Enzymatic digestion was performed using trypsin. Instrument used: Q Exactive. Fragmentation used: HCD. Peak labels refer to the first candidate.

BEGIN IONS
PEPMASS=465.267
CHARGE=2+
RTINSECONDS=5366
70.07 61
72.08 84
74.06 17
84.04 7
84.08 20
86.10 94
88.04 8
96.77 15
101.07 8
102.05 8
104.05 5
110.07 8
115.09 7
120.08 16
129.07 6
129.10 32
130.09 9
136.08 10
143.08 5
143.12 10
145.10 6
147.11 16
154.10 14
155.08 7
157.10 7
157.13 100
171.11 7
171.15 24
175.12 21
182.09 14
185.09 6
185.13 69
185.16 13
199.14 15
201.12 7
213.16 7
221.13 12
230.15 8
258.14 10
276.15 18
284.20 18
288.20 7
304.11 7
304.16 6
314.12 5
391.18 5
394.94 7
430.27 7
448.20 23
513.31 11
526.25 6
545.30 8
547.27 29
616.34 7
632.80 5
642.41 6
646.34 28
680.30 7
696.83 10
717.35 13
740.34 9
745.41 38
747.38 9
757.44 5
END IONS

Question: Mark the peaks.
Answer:
147.11 → y1
276.15 → y2
391.18 → y3
448.20 → y4
547.27 → y5
646.34 → y6
745.41 → y7
185.13 → b2
284.20 → b3
129.10 → y1-H2O
130.09 → y1-NH3
258.14 → y2-H2O
157.13 → a2
157.10 → int VG
171.15 → int VV-CO
185.16 → int IV-CO
199.14 → int VV
213.16 → int IV
72.08 → immonium V
84.04 → immonium E-H2O
84.08 → immonium K-NH3
86.10 → immonium L/I
102.05 → immonium E

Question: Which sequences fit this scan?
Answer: AIVVVGN(+0.98)EK (99%)

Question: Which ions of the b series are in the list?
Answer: b2 and b3.